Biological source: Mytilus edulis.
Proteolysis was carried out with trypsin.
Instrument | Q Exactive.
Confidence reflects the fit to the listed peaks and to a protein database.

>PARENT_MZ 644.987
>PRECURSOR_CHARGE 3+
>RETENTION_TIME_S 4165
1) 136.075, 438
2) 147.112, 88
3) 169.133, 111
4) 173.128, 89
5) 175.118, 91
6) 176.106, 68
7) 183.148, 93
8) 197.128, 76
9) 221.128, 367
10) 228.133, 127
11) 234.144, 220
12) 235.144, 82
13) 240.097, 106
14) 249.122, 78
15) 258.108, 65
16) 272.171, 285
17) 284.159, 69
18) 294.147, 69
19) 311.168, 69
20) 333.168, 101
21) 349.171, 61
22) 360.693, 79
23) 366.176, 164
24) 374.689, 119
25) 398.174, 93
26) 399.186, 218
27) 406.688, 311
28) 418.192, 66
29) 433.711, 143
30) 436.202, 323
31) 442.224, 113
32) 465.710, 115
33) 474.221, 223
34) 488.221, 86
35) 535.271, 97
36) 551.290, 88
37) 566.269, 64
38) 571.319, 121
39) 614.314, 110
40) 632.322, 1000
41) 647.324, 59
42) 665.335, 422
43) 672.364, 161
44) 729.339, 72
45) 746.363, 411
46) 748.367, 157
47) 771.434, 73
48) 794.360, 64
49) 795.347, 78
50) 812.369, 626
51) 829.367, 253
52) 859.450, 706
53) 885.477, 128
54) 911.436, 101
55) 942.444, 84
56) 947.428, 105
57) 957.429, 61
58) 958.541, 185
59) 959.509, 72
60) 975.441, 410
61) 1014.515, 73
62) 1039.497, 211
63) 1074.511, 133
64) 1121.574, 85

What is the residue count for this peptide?
It has 18 residues.

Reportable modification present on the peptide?
Yes. Reportable: oxidation on M8.

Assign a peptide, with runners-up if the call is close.
VGHGSLNM(+15.99)YVLNPVSDSK
Confidence: high, 99%

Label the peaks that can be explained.
mz,ion
632.322,y6
859.450,y8
812.369,b8
136.075,immonium Y
665.335,b7
746.363,y7
975.441,b9
436.202,y4
406.688,b8^2
234.144,y2
399.186,internal PVSD
748.367,y13^2
1074.511,b10
228.133,internal LN
169.133,internal PV-28
614.314,y6-18
911.436,b9-64
333.168,b7^2
535.271,y5
398.174,b8-17^2
551.290,b6
147.112,y1
488.221,b9^2
1121.574,y10
795.347,b8-17
197.128,internal PV
729.339,y7-17
284.159,internal PVS
311.168,internal NPV
418.192,y4-18
794.360,b8-18
957.429,b9-18
349.171,y3
647.324,b7-18

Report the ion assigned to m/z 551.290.
Ion: b6. m/z: 551.290. Corresponds to the first 6 residues (VGHGSL), charge 1+.

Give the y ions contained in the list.
y1, y2, y3, y4, y5, y6, y7, y8, y10 and y13.